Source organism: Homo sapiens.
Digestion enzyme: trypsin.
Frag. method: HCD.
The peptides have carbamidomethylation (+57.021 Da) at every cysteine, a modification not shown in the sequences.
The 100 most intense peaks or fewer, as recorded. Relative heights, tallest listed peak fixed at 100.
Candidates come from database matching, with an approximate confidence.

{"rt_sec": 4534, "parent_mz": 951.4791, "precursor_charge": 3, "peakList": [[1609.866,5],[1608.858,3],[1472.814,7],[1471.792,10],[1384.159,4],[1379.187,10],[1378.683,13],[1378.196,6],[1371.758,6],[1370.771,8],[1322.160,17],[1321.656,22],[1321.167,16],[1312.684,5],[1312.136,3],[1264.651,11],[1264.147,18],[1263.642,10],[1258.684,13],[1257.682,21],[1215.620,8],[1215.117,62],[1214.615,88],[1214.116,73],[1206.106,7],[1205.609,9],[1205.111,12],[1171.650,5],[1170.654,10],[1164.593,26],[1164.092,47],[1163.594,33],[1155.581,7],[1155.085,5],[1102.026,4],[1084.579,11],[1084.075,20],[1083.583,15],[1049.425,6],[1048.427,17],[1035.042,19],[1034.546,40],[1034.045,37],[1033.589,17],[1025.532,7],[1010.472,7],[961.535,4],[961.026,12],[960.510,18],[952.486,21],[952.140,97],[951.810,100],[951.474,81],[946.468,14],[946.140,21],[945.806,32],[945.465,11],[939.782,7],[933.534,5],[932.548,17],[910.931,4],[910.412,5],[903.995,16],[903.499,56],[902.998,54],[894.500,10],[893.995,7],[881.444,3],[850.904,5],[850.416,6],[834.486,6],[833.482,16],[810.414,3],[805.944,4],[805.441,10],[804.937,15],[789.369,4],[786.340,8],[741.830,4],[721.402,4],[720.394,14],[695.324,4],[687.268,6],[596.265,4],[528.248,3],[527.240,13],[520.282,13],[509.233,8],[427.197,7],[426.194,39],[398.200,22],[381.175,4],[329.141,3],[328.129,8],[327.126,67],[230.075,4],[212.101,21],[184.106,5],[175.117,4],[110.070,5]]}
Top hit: PNDVTCVFDPVHTISHTVISLPTFR [0.90]
Molecular formula: C128H198N34O38S | Calculated monoisotopic mass: 2851.4327 Da | Precursor mass error: -6.0 ppm | Taxon: Homo sapiens | Observed mass: 2851.415 Da
What each peak is: y(1) 175.117, y(4) 520.282, y(6) 720.394, y(7) 833.482, y(8) 932.548, y(9) 1033.589, y(10) 1170.654, y(11) 1257.682, y(12) 1370.771, y(13) 1471.792, y(14) 1608.858, y(14)²⁺ 804.937, y(16)²⁺ 902.998, y(17)²⁺ 960.510, y(18)²⁺ 1034.045, y(19)²⁺ 1083.583, y(20)²⁺ 1163.594, y(21)²⁺ 1214.116, y(22)²⁺ 1263.642, y(23)²⁺ 1321.167, y(24)²⁺ 1378.196, b(2) 212.101, b(3) 327.126, b(4) 426.194, b(5) 527.240, b(6) 687.268, b(7) 786.340, b(9) 1048.427, b(13)²⁺ 741.830, b(16)²⁺ 910.412, b(18)²⁺ 1010.472, y(16)-H2O²⁺ 893.995, y(18)-NH3²⁺ 1025.532, y(20)-NH3²⁺ 1155.085, y(21)-H2O²⁺ 1205.111, b(5)-H2O 509.233, b(14)-H2O²⁺ 789.369, b(20)-NH3²⁺ 1102.026, a(2) 184.106, a(4) 398.200, precursor-H2O³⁺ 945.465, precursor-NH3³⁺ 945.806, precursor³⁺ 951.474, ND internal 230.075, NDV internal 329.141, imm(H) 110.070, b(3) iso1 328.129, b(4) iso1 427.197, b(5) iso1 528.248, y(6) iso1 721.402, y(14)²⁺ iso1 805.441, y(14)²⁺ iso2 805.944, y(7) iso1 834.486, y(16)-H2O²⁺ iso1 894.500, y(16)²⁺ iso1 903.499, y(16)²⁺ iso2 903.995, precursor-NH3³⁺ iso1 946.140, precursor-NH3³⁺ iso2 946.468, precursor³⁺ iso1 951.810, precursor³⁺ iso2 952.140, y(18)²⁺ iso1 1034.546, y(18)²⁺ iso2 1035.042, b(9) iso1 1049.425, y(20)-NH3²⁺ iso1 1155.581, y(20)²⁺ iso1 1164.092, y(20)²⁺ iso2 1164.593, y(10) iso1 1171.650, y(21)-H2O²⁺ iso1 1205.609, y(21)-H2O²⁺ iso2 1206.106, y(21)²⁺ iso1 1214.615, y(21)²⁺ iso2 1215.117, y(21)²⁺ iso3 1215.620, y(11) iso1 1258.684, y(22)²⁺ iso1 1264.147, y(22)²⁺ iso2 1264.651, y(14) iso1 1609.866